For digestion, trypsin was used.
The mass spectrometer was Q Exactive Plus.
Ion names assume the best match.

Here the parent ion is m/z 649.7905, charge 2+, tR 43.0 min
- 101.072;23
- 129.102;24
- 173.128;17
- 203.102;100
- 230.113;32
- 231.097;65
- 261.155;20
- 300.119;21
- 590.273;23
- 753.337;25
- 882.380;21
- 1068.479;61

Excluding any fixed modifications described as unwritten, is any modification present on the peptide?
No, nothing to report.

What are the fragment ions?
y2 +NK: 261.16
y5 +VDD: 590.27
y6 +Y: 753.34
y7 +E: 882.38
y9 +SV: 1068.48
b2 +TE: 231.10
y1-H2O: 129.10
b3-H2O: 300.12
a2: 203.10

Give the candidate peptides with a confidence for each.
TESVEYVDDNK (confidence 99%)

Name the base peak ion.
The m/z 203.102 peak is a2, meaning the first 2 residues (TE), charge 1+, minus CO.

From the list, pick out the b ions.
b2.

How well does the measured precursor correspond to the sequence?
Calculation gives m/z 649.7910, hence an error of -0.7 ppm.

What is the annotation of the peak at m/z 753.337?
The peak at m/z 753.337 is y6: the last 6 residues (YVDDNK), charge 1+.